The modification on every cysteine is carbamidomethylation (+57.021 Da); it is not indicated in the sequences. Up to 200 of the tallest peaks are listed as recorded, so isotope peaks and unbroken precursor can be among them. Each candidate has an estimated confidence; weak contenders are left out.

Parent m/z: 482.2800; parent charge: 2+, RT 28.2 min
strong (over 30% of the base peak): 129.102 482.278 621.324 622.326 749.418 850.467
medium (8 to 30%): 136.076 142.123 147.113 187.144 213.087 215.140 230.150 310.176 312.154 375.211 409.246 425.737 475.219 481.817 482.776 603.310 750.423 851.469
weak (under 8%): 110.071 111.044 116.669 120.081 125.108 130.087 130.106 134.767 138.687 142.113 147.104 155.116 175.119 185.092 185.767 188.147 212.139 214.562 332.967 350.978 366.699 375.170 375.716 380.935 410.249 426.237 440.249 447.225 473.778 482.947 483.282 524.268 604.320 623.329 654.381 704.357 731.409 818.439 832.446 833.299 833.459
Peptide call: ITKPDVYK
P(correct): 0.99
Elemental formula: C45H74N10O13
Calculated mass: 962.5437 Da
Share of listed intensity explained: 90%
Backbone bonds with an ion: 7 of 7
Neutral mass: 962.545 Da
Peak identities: y1-H2O+ = 129.102, y1-NH3+ = 130.087, y1-H2O+ iso1 = 130.106, imm(Y) = 136.076, y1+ = 147.113, PD-CO internal = 185.092, a2+ = 187.144, a2+ iso1 = 188.147, TK-H2O internal = 212.139, PD internal = 213.087, b2+ = 215.140, TK internal = 230.150, y2+ = 310.176, PDV internal = 312.154, y6-NH3++ = 366.699, y6++ = 375.211, y6++ iso1 = 375.716, y3+ = 409.246, y3+ iso1 = 410.249, y7++ = 425.737, y7++ iso1 = 426.237, KPDV internal = 440.249, PDVY internal = 475.219, precursor++ = 482.278, precursor++ iso1 = 482.776, precursor++ iso2 = 483.282, y4+ = 524.268, y5-H2O+ = 603.310, y5+ = 621.324, y5+ iso1 = 622.326, y5+ iso2 = 623.329, b6+ = 654.381, y6-H2O+ = 731.409, y6+ = 749.418, y6+ iso1 = 750.423, y7+ = 850.467, y7+ iso1 = 851.469

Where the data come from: Taxonomy: Homo sapiens. MS2 fragmentation method: HCD.